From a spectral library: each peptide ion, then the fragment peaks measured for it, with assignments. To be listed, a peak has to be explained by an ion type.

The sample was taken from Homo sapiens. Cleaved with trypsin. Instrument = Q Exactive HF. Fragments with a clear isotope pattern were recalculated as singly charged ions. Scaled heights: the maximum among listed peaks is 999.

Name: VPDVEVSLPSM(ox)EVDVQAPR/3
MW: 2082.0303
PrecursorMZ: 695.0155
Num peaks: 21
175.118 441 y1+
197.128 110 b2+
255.145 138 y2-NH3+
272.171 210 y2+
312.154 388 b3+
328.186 169 int VEV
343.208 195 y3+
411.225 113 b4+
441.198 514 int PDVE
461.170 200 int PSM(ox)E
471.266 330 y4+
512.268 109 a5+
540.266 367 b5+
570.334 514 y5+
685.363 999 y6+
708.355 160 b7-H2O+
726.359 120 b7+
784.432 412 y7+
839.439 156 b8+
913.470 241 y8+
1083.536 189 y10-CH4SO+
ID confidence: secure

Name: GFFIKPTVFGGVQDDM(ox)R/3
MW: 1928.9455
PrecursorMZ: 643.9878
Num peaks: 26
175.119 468 y1+
177.102 794 a2+
205.097 480 b2+
258.156 804 y2-CH4SO+
262.119 218 int FGG
280.165 132 int PTV-H2O
298.177 162 int PTV
322.154 541 y2+
352.165 901 b3+
373.182 135 y3-CH4SO+
426.271 137 int KPTV
437.179 233 y3+
465.249 205 b4+
488.208 295 y4-CH4SO+
552.205 569 y4+
616.268 906 y5-CH4SO+
662.253 265 y5-H2O+
663.242 181 y5-NH3+
680.266 968 y5+
772.358 215 y7-CH4SO+
829.380 999 y8-CH4SO+
890.509 333 b8+
893.378 429 y8+
1040.447 144 y9+
1076.580 272 b10-H2O+
1151.617 122 b11+
ID confidence: secure

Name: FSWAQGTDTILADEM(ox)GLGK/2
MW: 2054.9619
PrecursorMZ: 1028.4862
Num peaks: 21
159.091 999 imm W
200.102 145 int AQ
204.134 177 y2+
228.134 207 int GLG
258.122 84 int WA
274.118 181 int SW
345.155 139 int SWA
374.239 95 y4+
386.181 109 int WAQ
403.175 357 b3-H2O+
421.188 99 b3+
457.278 93 y5-CH4SO+
474.210 140 b4-H2O+
492.218 105 b4+
521.275 97 y5+
586.315 103 y6-CH4SO+
650.317 195 y6+
765.349 233 y7+
772.379 216 y8-CH4SO+
836.377 267 y8+
949.459 222 y9+
ID confidence: secure

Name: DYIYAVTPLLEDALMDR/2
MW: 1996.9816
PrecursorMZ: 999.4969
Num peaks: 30
171.113 45 int AV
175.119 302 y1+
183.114 30 int VT-H2O
183.149 58 int PL-CO
185.129 33 int AL
201.123 85 int VT
207.113 46 int YA-CO
211.144 56 int PL
235.108 125 int YA
249.161 85 int YI-CO
251.103 310 a2+
277.154 108 int YI
279.098 537 b2+
334.177 50 int YAV
348.194 39 int IYA
392.182 318 b3+
435.226 33 int YAVT
555.244 54 b4+
598.285 62 a5+
605.308 352 y5+
626.280 108 b5+
720.337 120 y6+
849.373 51 y7+
1075.539 43 y9+
1172.598 999 y10+
1255.624 38 y11-H2O+
1273.647 586 y11+
1372.714 352 y12+
1443.749 310 y13+
1606.800 180 y14+
ID confidence: secure